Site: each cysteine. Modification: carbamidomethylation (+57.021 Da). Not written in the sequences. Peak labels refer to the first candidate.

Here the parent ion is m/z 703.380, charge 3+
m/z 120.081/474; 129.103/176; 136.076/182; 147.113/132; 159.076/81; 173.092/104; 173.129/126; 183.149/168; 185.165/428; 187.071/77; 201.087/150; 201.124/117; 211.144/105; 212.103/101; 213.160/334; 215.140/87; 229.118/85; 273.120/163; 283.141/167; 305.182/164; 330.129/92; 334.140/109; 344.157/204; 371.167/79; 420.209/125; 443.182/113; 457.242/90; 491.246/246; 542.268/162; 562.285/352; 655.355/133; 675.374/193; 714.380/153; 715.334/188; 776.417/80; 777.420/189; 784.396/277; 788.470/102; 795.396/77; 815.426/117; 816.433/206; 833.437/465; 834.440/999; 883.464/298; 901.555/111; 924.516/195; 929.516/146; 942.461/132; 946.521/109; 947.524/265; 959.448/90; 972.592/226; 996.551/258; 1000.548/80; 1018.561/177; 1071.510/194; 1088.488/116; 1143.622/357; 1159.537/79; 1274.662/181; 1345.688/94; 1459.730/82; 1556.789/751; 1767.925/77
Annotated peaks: 120.081 immonium F; 129.103 y1-H2O; 147.113 y1; 185.165 a2; 213.160 b2; 283.141 int(PNA); 542.268 y5; 655.355 y6; 784.396 y7; 883.464 y8; 996.551 y9; 1143.622 y10; 1274.662 y11; 1345.688 y12; 1459.730 y13; 1556.789 y14; 1767.925 b16
Proposed peptides:
1) VLEPLPNAMFLVELSNGHK [0.99]
Modified residues: none | Molecular formula: C96H154N24O27S | Calculated mass: 2107.1136 Da | Matched intensity: 36% | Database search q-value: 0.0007 | Order not shown by the fragments: V1-L2, E3-L5, S15-N16, G17-H18
Likely also present: ASNALTAEAEEALGTLAADSAK/3 at m/z 702.02, with 159.076 b2; 273.120 b3; 305.182 y3; 344.157 b4; 420.209 y4; 457.242 b5; 491.246 y5; 562.285 y6; 776.417 y8; 833.437 y9; 946.521 y10

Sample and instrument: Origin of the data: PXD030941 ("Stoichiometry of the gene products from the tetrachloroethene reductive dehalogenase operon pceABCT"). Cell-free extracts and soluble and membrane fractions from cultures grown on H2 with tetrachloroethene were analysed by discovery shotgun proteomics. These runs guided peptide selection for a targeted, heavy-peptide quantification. Peptides were generated by digestion with trypsin. Instrument of acquisition: Orbitrap Exploris 480.